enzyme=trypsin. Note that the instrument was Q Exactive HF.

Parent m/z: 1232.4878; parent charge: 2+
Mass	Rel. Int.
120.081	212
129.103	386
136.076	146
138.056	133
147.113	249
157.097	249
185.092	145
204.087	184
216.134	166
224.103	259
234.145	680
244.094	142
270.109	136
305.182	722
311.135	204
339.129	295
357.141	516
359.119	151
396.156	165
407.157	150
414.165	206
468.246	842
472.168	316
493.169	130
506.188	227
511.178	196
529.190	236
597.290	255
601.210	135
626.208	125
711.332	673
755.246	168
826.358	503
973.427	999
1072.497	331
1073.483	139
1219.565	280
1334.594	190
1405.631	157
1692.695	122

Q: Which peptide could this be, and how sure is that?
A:
1. DGPSGDDEGNDADFVFDNEYASK (very strong)

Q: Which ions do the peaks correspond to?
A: y1 = 147.113, y2 = 234.145, y3 = 305.182, y4 = 468.246, y5 = 597.290, y6 = 711.332, y7 = 826.358, y8 = 973.427, y9 = 1072.497, y10 = 1219.565, y11 = 1334.594, y12 = 1405.631, b3 = 270.109, b4 = 357.141, b5 = 414.165, b6 = 529.190, y1-18 = 129.103, y2-18 = 216.134, b4-18 = 339.129, b5-18 = 396.156, b6-18 = 511.178, b7-18 = 626.208, b8-18 = 755.246, internal PS-28 = 157.097, internal PS = 185.092, internal NE = 244.094, internal DNE = 359.119, internal NEY = 407.157, internal PSGDD = 472.168, internal FDNE = 506.188, internal PSGDDE = 601.210, imm(F) = 120.081, imm(Y) = 136.076